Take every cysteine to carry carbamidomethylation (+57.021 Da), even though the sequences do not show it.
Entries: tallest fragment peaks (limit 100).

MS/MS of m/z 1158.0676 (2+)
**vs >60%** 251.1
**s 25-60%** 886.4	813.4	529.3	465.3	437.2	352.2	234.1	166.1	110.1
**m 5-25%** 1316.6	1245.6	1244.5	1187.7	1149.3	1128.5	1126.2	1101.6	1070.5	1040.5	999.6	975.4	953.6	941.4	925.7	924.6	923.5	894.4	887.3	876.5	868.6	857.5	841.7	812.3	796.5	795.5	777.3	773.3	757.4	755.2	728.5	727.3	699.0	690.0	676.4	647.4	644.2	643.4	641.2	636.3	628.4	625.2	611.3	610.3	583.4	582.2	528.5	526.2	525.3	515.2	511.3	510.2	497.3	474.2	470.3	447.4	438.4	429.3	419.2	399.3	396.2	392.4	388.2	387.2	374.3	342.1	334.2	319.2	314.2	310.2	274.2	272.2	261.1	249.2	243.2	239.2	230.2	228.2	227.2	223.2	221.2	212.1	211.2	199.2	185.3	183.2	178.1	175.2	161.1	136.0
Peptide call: IHTFEEEIEFVQGLNHSTGK
Est. probability: 99%
Mods: none; Chemical formula: C103H155N27O34; Error: -1.0 ppm; Intensity explained: 40%; Bonds covered: 14 of 19; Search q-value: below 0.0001; Order taken from the database: F4-E5, G13-L14, S17-K20
Fragment assignments: 110.1 (immonium H); 223.2 (a2); 234.1 (b2-NH3); 251.1 (b2); 334.2 (b3-H2O); 352.2 (b3); 392.4 (y4); 529.3 (y5); 610.3 (b5-H2O); 628.4 (b5); 643.4 (y6); 757.4 (b6); 795.5 (y8-H2O); 813.4 (y8); 886.4 (b7); 887.3 (b7 M+1); 923.5 (y9-H2O); 941.4 (y9); 999.6 (b8); 1040.5 (y10); 1101.6 (y19++); 1128.5 (b9); 1149.3 (precursor-H2O++); 1187.7 (y11); 1316.6 (y12)

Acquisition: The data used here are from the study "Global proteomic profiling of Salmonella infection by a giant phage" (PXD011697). The sample under study is from Salmonella phage SPN3US. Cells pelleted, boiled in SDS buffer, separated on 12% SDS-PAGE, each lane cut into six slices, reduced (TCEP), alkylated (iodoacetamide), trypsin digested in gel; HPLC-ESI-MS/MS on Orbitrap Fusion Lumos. Sample details: material: cells; medium: M9CA medium with glucose. The peptides result from digestion with trypsin. Measured on Orbitrap Fusion Lumos. MS2 resolution: low (0.5 m/z tolerance).